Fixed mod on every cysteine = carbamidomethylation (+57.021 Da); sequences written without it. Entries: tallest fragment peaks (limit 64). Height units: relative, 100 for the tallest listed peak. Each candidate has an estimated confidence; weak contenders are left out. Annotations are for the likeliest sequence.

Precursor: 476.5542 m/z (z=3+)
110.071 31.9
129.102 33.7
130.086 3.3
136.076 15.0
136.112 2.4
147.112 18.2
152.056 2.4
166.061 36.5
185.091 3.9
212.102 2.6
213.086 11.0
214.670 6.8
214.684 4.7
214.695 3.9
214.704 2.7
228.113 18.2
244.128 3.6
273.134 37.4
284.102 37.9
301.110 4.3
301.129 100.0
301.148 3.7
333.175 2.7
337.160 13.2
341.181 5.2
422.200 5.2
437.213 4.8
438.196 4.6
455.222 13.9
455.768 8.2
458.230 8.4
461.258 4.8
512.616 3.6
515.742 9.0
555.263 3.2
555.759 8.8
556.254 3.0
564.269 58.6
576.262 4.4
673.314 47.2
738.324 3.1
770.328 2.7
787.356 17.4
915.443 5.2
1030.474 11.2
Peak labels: 147.11 [y1]; 333.18 [y3]; 576.26 [y5]; 673.31 [y6]; 337.16 [y6(2+)]; 787.36 [y7]; 915.44 [y8]; 458.23 [y8(2+)]; 1030.47 [y9]; 515.74 [y9(2+)]; 564.27 [y10(2+)]; 422.20 [y11(3+)]; 301.13 [b2]; 129.10 [y1-H2O]; 130.09 [y1-NH3]; 770.33 [y7-NH3]; 555.26 [y10-H2O(2+)]; 555.76 [y10-NH3(2+)]; 738.32 [b6-NH3]; 273.13 [a2]; 185.09 [internal PD-CO]; 212.10 [internal NP]; 213.09 [internal PD]; 244.13 [internal DK]; 341.18 [internal PDK]; 455.22 [internal PDKN]; 110.07 [immonium H]; 136.08 [immonium Y]
Match: YHPDKNPNEGEK (confidence 0.99)
Calculated mass: 1426.6477 Da | Precursor error: -4.9 ppm | Cleavages seen: 9 of 11 | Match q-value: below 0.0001 | Protein's organism: Mus musculus | Neutral mass: 1426.641 Da | Order not fixed by the main ion series: N8-E9, G10-E11

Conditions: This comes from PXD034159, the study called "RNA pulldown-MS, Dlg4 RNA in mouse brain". The biological source of the sample is Mus musculus. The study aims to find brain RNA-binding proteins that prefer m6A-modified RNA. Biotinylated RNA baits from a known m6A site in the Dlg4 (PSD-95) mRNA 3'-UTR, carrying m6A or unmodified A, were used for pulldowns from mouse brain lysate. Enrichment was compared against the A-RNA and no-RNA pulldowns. Sample conditions: material: brain lysate; extract: RNA pulldown eluate (biotin elution). Protease: trypsin. What were the spectra measured on? Q Exactive HF.